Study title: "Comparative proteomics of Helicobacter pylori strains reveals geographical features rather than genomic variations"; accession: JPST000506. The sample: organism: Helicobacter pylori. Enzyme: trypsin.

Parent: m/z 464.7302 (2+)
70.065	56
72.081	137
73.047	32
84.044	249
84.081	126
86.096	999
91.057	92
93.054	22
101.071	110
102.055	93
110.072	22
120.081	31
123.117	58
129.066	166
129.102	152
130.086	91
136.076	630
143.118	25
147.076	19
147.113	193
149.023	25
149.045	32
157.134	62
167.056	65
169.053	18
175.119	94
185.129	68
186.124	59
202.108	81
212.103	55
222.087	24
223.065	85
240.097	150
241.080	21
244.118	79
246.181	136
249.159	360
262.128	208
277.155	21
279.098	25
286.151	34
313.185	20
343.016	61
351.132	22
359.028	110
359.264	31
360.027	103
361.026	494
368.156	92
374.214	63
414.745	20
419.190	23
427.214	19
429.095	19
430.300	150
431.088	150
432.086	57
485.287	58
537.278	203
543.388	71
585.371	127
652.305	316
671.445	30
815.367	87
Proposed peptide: LYDYAQR (good, 95%)
Error: +0.9 ppm
Cleavages seen: 5 of 6
Protein's organism: Helicobacter pylori
Labelled peaks: Q-NH3 immonium at 84.044, L/I immonium at 86.096, Q immonium at 101.071, Y immonium at 136.076, y1 at 175.119, a2 at 249.159, b2 at 277.155, y2-NH3 at 286.151, y3 at 374.214, y4 at 537.278, y5 at 652.305, y6 at 815.367